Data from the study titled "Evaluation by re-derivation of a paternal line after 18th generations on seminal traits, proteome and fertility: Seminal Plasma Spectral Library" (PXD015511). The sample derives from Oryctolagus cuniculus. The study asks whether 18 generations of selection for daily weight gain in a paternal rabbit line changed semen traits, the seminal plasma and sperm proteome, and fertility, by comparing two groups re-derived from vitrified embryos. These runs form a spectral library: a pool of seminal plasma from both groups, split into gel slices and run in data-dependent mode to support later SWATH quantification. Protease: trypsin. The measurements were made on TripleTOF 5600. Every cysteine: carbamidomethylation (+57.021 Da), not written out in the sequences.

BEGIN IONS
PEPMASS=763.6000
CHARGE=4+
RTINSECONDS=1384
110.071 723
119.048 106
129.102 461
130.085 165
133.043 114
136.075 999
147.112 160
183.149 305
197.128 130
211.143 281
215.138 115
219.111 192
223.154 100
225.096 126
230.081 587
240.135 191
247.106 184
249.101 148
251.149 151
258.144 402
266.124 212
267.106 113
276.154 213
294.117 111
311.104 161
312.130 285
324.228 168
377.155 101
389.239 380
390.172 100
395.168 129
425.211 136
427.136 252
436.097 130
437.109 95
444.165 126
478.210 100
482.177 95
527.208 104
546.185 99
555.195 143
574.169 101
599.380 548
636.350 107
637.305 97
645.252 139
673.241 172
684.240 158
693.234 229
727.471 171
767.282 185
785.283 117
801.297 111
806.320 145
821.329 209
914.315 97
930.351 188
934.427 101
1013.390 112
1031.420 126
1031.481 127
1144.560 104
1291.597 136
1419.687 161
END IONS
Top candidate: YM(+15.99)CEHQETISSHLKECCDKPILEK
Estimated confidence: strong, 90%
Formula: C127H203N35O44S4
Theoretical neutral mass: 3050.3606 Da
Mass error: +3.4 ppm
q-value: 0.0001
Taxon: Oryctolagus cuniculus
Neutral mass: 3050.371 Da
Marked peaks: 136.075 -> immonium Y, 110.071 -> immonium H, 599.380 -> y5, 129.102 -> y1-H2O, 258.144 -> y2-H2O, 389.239 -> y3, 312.130 -> internal-SSH, 427.136 -> internal-CEH, 276.154 -> y2, 247.106 -> b2-CH4SO, 673.241 -> b5-CH4SO, 727.471 -> y6, 324.228 -> internal-PIL, 130.085 -> y1-NH3, 1419.687 -> y11, 311.104 -> b2, 147.112 -> y1, 555.195 -> internal-CEHQ, 425.211 -> internal-ISSH, 1291.597 -> y10, 436.097 -> internal-CCD, 395.168 -> internal-EHQ, 133.043 -> immonium C(cam), 294.117 -> internal-SSH-H2O, 801.297 -> b6-CH4SO, 574.169 -> internal-M(+15.99)CEH, 377.155 -> internal-EHQ-H2O